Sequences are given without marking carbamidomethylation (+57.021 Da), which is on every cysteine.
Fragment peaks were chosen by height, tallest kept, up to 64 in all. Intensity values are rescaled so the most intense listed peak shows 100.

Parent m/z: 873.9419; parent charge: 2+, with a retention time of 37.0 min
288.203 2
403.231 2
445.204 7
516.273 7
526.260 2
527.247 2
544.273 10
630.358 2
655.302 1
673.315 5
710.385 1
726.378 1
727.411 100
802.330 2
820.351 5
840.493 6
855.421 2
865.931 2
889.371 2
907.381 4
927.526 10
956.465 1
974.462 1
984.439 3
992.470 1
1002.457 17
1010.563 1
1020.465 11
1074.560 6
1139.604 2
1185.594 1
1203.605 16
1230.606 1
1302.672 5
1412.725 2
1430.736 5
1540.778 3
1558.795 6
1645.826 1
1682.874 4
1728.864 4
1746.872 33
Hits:
1) TSQQVEM(ox)SIPINDLR, 0.99
Modifications: oxidation on M7
Theoretical neutral mass: 1745.8618 Da
Intensity explained: 92%
Cleavages seen: 13 of 14
Measured neutral mass: 1745.869 Da
Order taken from the database: L14-R15
Annotation: 288.203 [y2], 403.231 [y3], 630.358 [y5], 727.411 [y6], 840.493 [y7], 927.526 [y8], 1074.560 [y9], 1203.605 [y10], 1302.672 [y11], 1430.736 [y12], 1558.795 [y13], 1645.826 [y14], 445.204 [b4], 544.273 [b5], 673.315 [b6], 820.351 [b7], 907.381 [b8], 1020.465 [b9], 1230.606 [b11], 710.385 [y6-NH3], 1010.563 [y9-CH4SO], 1139.604 [y10-CH4SO], 1185.594 [y10-H2O], 1412.725 [y12-H2O], 1540.778 [y13-H2O], 526.260 [b5-H2O], 527.247 [b5-NH3], 655.302 [b6-H2O], 889.371 [b8-H2O], 956.465 [b9-CH4SO], 1002.457 [b9-H2O], 992.470 [a9], 1746.872 [prec]

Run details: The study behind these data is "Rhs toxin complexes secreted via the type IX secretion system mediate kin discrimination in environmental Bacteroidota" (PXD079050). The material is from Chryseobacterium nematophagum. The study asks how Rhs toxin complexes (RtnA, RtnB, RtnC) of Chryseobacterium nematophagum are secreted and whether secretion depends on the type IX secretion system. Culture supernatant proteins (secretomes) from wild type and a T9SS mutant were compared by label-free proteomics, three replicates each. The sample: material: culture supernatant (secreted proteins); genotype: wild type; time: overnight culture; extract: TCA precipitation. The protease here was trypsin. The data come from timsTOF HT.